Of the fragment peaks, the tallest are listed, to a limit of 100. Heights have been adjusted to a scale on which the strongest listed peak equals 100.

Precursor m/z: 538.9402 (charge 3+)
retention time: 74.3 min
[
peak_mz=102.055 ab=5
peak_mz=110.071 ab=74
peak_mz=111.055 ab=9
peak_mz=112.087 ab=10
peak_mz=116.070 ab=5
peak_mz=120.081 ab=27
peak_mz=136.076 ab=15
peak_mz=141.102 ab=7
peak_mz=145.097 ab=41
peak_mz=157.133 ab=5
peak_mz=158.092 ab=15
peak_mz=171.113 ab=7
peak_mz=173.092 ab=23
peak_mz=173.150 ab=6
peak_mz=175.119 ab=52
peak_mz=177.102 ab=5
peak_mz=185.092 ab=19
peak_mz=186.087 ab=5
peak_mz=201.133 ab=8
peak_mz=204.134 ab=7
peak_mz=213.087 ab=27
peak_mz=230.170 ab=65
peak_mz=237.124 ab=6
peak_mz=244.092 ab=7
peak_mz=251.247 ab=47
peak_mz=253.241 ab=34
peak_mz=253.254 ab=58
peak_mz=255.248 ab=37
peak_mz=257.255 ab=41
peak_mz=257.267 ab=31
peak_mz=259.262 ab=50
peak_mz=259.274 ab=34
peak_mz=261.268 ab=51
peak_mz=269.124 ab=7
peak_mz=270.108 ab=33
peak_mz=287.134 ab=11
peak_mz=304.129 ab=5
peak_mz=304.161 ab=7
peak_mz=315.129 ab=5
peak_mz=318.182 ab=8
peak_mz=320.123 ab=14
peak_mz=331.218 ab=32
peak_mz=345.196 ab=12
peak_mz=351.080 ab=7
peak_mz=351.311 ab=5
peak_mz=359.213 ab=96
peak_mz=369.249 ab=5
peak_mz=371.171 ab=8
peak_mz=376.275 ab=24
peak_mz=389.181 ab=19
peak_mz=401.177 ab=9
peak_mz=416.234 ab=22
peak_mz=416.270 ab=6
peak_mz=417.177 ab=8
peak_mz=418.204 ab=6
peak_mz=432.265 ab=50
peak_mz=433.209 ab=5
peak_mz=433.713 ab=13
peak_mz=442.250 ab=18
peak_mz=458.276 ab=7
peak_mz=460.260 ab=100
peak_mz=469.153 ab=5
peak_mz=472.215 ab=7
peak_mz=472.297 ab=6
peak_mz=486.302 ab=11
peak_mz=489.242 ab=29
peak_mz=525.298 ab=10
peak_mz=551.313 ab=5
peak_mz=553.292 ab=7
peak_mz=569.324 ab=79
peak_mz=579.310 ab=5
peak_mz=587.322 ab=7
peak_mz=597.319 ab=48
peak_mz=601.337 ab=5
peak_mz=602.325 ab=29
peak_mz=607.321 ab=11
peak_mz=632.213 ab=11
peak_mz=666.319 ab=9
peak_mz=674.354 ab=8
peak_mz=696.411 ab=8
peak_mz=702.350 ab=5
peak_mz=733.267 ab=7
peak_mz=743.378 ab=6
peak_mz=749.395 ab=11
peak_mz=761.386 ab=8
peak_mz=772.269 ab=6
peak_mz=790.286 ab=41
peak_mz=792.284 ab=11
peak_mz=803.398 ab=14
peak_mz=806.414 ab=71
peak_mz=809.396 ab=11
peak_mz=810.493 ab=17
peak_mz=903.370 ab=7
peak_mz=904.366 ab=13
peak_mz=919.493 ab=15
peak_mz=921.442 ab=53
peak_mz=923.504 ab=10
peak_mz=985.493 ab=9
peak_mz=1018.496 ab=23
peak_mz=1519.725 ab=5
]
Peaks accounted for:
mz,ion
102.06,E immonium
110.07,H immonium
112.09,R-17 immonium
120.08,F immonium
158.09,y1-17
175.12,y1
185.09,int PN(deam)-28
186.09,int AN
213.09,int PN(deam)
230.17,cleaved tag
244.09,int NE
270.11,int PN(deam)G
287.13,y2-17
304.16,y2
315.13,int ANE
318.18,int GFL
320.12,int N(deam)GF
331.22,a1
359.21,b1
401.18,y3-17
417.18,int PN(deam)GF
418.20,y3
432.27,a2
433.21,int N(deam)GFL
433.71,b6^2+
442.25,b2-18
460.26,b2
472.22,y4-17
489.24,y4
569.32,a3
579.31,b3-18
597.32,b3
602.33,y5
749.40,y6
806.41,y7
809.40,b5
921.44,y8
1018.50,y9
Best match: (tmt)-ETHPN(deam)GFLANER (very strong)
Mods: a TMT 6/10/11-plex tag on the N-terminus and deamidation on N5 | Mass error: -0.8 ppm | Intensity explained: 54% | Bond coverage: 11 of 11 | Protein: Radixin (MGAL_10B004859, A0A8B6D723) | Neutral mass: 1613.799 Da

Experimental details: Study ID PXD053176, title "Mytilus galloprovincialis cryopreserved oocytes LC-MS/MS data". The sample was prepared from Mytilus galloprovincialis. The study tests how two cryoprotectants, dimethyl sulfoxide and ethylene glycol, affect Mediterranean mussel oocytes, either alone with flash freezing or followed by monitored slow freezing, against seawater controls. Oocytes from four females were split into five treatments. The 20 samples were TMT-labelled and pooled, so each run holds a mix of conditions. Recorded for this sample: material: oocytes; multiplexed conditions: seawater control, DMSO 1.5 M, ethylene glycol 1.5 M, each cryoprotectant with flash freezing or monitored slow freezing; fraction: 1. Digestion enzyme: trypsin. Instrument used: LTQ Orbitrap Elite.